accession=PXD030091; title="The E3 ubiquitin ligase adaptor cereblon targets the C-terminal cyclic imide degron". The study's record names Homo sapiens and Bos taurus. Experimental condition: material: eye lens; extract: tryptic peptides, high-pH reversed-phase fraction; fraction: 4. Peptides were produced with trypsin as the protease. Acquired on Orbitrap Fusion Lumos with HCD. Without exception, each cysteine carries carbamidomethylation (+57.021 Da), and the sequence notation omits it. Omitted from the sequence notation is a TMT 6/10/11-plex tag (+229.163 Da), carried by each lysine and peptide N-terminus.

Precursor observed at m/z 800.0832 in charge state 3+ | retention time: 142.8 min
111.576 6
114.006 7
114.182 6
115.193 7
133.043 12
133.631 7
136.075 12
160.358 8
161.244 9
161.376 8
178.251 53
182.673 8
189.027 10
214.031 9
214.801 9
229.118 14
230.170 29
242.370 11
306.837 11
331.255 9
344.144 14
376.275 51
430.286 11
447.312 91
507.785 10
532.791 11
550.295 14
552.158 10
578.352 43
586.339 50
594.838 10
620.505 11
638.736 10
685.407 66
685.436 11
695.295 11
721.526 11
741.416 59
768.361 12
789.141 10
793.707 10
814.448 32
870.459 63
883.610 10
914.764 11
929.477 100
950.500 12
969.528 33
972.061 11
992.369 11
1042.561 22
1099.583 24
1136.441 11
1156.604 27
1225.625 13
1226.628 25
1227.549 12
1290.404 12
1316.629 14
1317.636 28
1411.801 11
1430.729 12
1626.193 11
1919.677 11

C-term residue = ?
K, that is, lysine.

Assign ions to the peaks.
[(929.477, "b(7)"), (447.312, "y(2)"), (685.407, "b(5)"), (870.459, "y(5)"), (741.416, "y(4)"), (376.275, "y(1)"), (586.339, "b(4)"), (578.352, "y(3)"), (969.528, "y(6)"), (814.448, "b(6)"), (230.170, "intact tag"), (1156.604, "b(10)"), (1099.583, "b(9)"), (1042.561, "b(8)"), (229.118, "internal-VE"), (1316.629, "b(11)"), (344.144, "internal-VED"), (1225.625, "y(8)-NH3"), (133.043, "imm C(cam)"), (136.075, "imm Y"), (430.286, "a(2)")]

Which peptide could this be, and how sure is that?
DLGAVEDLGGCLVEYMAK (prob. 0.99)

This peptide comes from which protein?
Phakinin (BFSP2, Q28177, Bos taurus), residues 104 to 121.

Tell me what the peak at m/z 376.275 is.
The ion at m/z 376.275 is y(1), corresponding to the last residue (K), charge 1+.